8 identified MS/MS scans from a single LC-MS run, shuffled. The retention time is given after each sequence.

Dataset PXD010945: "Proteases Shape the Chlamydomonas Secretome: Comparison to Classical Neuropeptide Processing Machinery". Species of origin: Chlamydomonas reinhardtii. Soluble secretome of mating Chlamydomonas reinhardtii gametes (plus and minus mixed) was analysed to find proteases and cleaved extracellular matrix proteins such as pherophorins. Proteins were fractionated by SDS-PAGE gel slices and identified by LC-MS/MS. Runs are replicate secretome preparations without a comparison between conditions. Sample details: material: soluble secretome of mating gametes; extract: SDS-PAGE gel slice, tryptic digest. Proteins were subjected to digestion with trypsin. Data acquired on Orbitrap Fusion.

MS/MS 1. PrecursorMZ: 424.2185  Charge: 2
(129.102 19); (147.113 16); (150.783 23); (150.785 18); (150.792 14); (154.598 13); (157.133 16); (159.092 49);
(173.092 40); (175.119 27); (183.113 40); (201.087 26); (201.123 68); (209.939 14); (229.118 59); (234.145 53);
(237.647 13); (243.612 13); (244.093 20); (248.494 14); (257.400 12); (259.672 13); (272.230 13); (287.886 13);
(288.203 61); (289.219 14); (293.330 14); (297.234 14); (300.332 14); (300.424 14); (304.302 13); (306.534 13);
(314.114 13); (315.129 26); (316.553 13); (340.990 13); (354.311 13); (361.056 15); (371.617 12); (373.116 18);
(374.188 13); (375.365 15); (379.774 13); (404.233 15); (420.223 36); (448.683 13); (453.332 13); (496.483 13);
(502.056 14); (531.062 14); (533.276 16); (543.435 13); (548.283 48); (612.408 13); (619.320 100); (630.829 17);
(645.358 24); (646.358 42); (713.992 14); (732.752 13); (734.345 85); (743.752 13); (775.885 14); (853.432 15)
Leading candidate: LDAGAWSK
Conf.: 99%
Identified fragments:
y(6)+	619.32
y(7)+	734.35
a(2)+	201.12
b(2)+	229.12
y(2)+	234.15
imm W	159.09
y(5)+	548.28
y(3)+	420.22
int(DAGA)	315.13
int(DAG)	244.09
y(1)-H2O+	129.10
y(1)+	147.11
Recorded at 46.9 min

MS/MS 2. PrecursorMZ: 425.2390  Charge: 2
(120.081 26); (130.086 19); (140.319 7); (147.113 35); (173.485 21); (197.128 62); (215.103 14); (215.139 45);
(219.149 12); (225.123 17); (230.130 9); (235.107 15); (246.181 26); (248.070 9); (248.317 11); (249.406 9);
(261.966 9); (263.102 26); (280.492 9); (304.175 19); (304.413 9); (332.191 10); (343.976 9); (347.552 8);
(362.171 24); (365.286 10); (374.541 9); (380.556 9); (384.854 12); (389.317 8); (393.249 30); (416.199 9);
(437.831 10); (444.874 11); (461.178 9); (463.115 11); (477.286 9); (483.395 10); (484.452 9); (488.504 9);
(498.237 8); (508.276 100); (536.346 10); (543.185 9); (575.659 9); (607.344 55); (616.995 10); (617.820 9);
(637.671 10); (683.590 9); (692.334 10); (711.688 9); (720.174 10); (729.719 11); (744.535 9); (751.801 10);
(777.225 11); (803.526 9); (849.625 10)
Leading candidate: ELVDFVK
Conf.: 99%
Identified fragments:
y(4)+	508.28
y(5)+	607.34
a(2)+	215.14
y(1)+	147.11
y(3)+	393.25
y(2)+	246.18
imm F	120.08
int(VDF)	362.17
y(1)-NH3+	130.09
y(5)++	304.18
b(2)-H2O+	225.12
Recorded at 73.7 min

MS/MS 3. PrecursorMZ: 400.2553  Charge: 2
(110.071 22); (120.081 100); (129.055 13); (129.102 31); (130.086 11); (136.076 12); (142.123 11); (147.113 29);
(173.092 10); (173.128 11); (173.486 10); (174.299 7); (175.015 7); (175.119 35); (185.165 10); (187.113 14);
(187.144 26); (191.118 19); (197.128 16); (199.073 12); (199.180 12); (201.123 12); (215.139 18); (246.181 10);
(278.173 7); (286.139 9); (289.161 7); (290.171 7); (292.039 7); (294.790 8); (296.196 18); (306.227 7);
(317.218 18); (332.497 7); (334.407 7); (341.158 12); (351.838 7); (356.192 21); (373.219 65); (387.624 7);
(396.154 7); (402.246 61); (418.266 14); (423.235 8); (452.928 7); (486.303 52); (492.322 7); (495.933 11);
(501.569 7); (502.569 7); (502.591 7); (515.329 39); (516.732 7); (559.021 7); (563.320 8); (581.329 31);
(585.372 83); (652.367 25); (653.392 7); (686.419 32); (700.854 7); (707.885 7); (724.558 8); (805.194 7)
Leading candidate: LTVLPTR
Conf.: 99%
Identified fragments:
y(5)+	585.37
y(3)+	373.22
y(4)+	486.30
y(1)+	175.12
y(6)+	686.42
a(2)+	187.14
y(3)-NH3+	356.19
b(3)-H2O+	296.20
b(2)+	215.14
b(2)-H2O+	197.13
Recorded at 55.6 min

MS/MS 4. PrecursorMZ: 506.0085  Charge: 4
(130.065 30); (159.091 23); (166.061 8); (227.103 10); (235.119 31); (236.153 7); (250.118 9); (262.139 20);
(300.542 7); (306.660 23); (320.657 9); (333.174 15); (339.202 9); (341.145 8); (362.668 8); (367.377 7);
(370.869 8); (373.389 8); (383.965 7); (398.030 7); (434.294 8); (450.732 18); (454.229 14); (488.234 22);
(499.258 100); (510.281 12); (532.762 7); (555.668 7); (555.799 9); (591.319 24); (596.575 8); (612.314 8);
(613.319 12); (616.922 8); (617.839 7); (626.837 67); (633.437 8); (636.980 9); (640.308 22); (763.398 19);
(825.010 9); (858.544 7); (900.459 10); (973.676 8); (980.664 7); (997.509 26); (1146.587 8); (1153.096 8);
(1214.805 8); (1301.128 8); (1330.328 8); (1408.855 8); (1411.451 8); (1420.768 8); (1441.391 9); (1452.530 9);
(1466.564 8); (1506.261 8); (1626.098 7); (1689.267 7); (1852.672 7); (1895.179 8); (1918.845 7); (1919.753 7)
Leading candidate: LPENWEAALPHFKPEDK
Conf.: 99%
Identified fragments:
y(8)++	499.26
y(11)++	626.84
int(PH)	235.12
y(8)+	997.51
y(10)++	591.32
imm W	159.09
y(4)+	488.23
b(5)+	640.31
y(2)+	262.14
y(6)+	763.40
y(7)++	450.73
y(8)+++	333.17
b(4)+	454.23
int(PHFK)	510.28
y(7)+	900.46
int(PE)	227.10
y(9)++	555.80
a(5)+	612.31
y(9)+++	370.87
int(PEN)	341.15
Recorded at 95.3 min

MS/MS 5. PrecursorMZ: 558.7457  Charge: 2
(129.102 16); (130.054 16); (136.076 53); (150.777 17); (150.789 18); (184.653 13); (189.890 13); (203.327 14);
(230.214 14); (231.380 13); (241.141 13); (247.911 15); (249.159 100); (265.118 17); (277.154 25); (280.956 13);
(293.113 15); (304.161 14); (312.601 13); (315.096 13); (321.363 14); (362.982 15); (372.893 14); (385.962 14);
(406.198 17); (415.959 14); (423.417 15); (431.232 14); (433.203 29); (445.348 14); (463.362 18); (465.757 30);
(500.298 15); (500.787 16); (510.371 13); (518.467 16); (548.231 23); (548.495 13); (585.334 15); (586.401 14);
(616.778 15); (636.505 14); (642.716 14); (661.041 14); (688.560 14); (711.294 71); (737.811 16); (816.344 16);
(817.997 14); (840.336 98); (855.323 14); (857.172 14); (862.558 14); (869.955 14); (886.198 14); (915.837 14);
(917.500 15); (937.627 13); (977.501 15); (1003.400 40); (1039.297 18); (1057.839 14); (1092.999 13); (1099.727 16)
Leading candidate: LYEYDEER
Conf.: 99%
Identified fragments:
a(2)+	249.16
y(6)+	840.34
y(5)+	711.29
imm Y	136.08
y(7)+	1003.40
y(3)+	433.20
b(2)+	277.15
y(4)+	548.23
b(3)+	406.20
y(2)+	304.16
Recorded at 40.6 min

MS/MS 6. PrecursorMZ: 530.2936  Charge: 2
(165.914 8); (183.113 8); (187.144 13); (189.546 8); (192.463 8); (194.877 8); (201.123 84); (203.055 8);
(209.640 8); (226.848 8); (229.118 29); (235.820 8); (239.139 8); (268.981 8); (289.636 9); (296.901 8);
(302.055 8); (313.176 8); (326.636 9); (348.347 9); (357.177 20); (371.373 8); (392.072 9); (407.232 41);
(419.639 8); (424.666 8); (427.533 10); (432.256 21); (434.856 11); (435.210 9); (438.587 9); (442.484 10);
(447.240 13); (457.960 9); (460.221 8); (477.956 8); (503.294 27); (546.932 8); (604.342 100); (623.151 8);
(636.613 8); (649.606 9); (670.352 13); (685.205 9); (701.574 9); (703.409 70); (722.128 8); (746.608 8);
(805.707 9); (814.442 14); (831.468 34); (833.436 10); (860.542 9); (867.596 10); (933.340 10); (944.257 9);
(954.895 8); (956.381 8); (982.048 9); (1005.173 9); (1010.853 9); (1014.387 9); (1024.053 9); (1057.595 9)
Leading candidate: DIQVTASGIR
Conf.: 99%
Identified fragments:
y(6)+	604.34
a(2)+	201.12
y(7)+	703.41
y(8)-H2O++	407.23
y(8)+	831.47
b(2)+	229.12
y(5)+	503.29
y(4)+	432.26
b(3)+	357.18
y(8)-NH3+	814.44
Recorded at 58.4 min

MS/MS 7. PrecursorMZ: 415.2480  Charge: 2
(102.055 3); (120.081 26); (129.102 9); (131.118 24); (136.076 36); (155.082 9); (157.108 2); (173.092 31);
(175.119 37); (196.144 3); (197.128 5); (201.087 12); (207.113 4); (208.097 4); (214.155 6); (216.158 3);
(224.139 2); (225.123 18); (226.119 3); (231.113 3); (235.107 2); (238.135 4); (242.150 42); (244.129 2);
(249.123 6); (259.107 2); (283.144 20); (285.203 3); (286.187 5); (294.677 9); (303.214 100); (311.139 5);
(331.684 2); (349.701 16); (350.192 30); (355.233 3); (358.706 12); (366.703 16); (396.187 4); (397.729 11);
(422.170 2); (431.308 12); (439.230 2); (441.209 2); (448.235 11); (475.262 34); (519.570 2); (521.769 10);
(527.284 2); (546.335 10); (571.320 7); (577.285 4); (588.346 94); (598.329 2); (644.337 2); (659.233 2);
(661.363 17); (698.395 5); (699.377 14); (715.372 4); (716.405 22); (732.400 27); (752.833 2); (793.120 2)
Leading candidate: IQIGDKR
Conf.: 99%
Identified fragments:
y(2)+	303.21
y(5)+	588.35
b(2)+	242.15
y(1)+	175.12
y(4)+	475.26
y(6)-NH3++	350.19
y(6)+	716.41
b(2)-NH3+	225.12
y(6)-H2O++	349.70
y(6)-NH3+	699.38
y(6)++	358.71
y(5)++	294.68
y(5)-NH3+	571.32
a(2)+	214.16
y(2)-NH3+	286.19
y(6)-H2O+	698.40
y(4)++	238.14
b(3)+	355.23
y(2)-H2O+	285.20
int(DK)	244.13
b(5)+	527.28
b(2)-H2O+	224.14
y(1)-H2O+	157.11
Apparently also in the isolation window: AEFYADDKKR [z=3] - b(2)+ 201.09, y(3)+ 431.31, y(4)+ 546.34, y(5)+ 661.36, y(6)+ 732.40
Recorded at 22.7 min

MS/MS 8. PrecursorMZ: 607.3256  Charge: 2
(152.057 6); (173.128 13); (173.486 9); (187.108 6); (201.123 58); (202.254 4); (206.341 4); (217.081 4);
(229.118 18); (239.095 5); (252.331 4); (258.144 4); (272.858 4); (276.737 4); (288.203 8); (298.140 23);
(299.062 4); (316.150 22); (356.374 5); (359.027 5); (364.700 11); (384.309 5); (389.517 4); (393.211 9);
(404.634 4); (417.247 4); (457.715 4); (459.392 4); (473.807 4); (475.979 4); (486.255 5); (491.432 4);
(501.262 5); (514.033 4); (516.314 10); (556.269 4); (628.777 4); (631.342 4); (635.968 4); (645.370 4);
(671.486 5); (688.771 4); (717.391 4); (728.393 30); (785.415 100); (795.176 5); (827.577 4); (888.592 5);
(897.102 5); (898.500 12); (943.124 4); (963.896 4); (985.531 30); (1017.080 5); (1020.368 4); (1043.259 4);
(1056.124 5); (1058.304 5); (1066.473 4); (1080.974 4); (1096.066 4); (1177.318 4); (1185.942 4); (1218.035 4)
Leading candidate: DLSLGPDVELR
Conf.: 99%
Identified fragments:
y(7)+	785.42
a(2)+	201.12
y(6)+	728.39
y(9)+	985.53
b(3)-H2O+	298.14
b(3)+	316.15
b(2)+	229.12
y(8)+	898.50
y(6)++	364.70
y(4)+	516.31
y(7)++	393.21
y(2)+	288.20
b(5)+	486.26
y(3)+	417.25
int(SLG)	258.14
y(5)+	631.34
Recorded at 88.0 min